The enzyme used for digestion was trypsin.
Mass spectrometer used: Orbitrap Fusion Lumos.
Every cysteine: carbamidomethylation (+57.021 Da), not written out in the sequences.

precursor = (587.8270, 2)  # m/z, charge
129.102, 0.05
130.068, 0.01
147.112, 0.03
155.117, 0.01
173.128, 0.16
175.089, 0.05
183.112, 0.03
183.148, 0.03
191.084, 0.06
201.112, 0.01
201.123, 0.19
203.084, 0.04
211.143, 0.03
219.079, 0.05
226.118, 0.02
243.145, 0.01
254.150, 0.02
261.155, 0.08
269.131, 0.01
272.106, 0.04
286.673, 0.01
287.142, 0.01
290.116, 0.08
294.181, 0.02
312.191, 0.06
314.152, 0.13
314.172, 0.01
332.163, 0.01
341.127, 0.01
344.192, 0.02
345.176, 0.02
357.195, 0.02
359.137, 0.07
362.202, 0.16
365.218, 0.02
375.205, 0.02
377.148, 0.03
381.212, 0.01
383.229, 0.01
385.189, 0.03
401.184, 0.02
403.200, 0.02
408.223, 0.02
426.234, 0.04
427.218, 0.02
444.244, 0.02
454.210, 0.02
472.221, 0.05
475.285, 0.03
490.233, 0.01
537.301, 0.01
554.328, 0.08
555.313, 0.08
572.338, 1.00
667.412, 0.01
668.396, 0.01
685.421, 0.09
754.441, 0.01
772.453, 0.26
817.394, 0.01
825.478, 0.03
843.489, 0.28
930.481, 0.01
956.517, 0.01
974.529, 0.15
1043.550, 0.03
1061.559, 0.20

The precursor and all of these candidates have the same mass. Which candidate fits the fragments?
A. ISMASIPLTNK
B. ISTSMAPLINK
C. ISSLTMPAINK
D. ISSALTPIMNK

Option A, ISMASIPLTNK.

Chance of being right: 99%
Peak annotations:
| m/z | ion |
|---|---|
| 147.112 | y1 |
| 261.155 | y2 |
| 362.202 | y3 |
| 475.285 | y4 |
| 572.338 | y5 |
| 286.673 | y5^2 |
| 685.421 | y6 |
| 772.453 | y7 |
| 843.489 | y8 |
| 974.529 | y9 |
| 1061.559 | y10 |
| 201.123 | b2 |
| 332.163 | b3 |
| 403.200 | b4 |
| 490.233 | b5 |
| 129.102 | y1-H2O |
| 243.145 | y2-H2O |
| 344.192 | y3-H2O |
| 345.176 | y3-NH3 |
| 554.328 | y5-H2O |
| 555.313 | y5-NH3 |
| 667.412 | y6-H2O |
| 668.396 | y6-NH3 |
| 754.441 | y7-H2O |
| 825.478 | y8-H2O |
| 956.517 | y9-H2O |
| 1043.550 | y10-H2O |
| 183.112 | b2-H2O |
| 314.152 | b3-H2O |
| 385.189 | b4-H2O |
| 472.221 | b5-H2O |
| 173.128 | a2 |
| 375.205 | a4 |
| 175.089 | int MA-CO |
| 183.148 | int IP-CO |
| 191.084 | int SM-CO |
| 203.084 | int MA |
| 211.143 | int IP |
| 219.079 | int SM |
| 272.106 | int SMA-H2O |
| 290.116 | int SMA |
| 294.181 | int PLT-H2O |
| 312.191 | int PLT |
| 377.148 | int SMAS |
| 426.234 | int PLTN |